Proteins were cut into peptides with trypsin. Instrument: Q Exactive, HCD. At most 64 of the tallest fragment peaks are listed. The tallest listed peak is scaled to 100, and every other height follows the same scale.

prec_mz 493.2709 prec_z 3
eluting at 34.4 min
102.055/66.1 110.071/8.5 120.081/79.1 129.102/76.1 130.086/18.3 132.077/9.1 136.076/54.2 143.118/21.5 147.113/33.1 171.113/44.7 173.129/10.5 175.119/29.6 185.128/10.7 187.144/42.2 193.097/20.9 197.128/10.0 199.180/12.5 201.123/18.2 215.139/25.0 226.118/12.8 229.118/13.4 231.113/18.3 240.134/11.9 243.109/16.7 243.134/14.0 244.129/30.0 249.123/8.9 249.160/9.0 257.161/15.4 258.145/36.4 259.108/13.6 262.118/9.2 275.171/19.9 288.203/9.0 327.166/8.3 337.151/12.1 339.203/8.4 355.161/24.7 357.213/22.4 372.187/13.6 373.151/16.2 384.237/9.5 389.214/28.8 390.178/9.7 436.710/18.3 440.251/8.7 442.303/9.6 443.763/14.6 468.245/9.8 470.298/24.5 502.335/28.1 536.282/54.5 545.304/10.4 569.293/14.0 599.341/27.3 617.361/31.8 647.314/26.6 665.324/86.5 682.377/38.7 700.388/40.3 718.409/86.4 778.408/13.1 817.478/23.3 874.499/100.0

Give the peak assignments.
147.113 [y1] | 275.171 [y2] | 389.214 [y3] | 536.282 [y4] | 665.324 [y5] | 778.408 [y6] | 244.129 [b2] | 357.213 [b3] | 470.298 [b4] | 599.341 [b5] | 700.388 [b6] | 129.102 [y1-H2O] | 130.086 [y1-NH3] | 257.161 [y2-H2O] | 258.145 [y2-NH3] | 372.187 [y3-NH3] | 647.314 [y5-H2O] | 226.118 [b2-H2O] | 339.203 [b3-H2O] | 682.377 [b6-H2O] | 442.303 [a4] | 390.178 [internal-FNQ] | 102.055 [Imm-E] | 120.081 [Imm-F]

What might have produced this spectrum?
KDLIETIEFNQK, 99%

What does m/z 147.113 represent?
For m/z 147.113, the assignment is y1: the last residue (K), charge 1+.

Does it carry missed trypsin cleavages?
1 missed: after K1.

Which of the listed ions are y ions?
y1, y2, y3, y4, y5 and y6.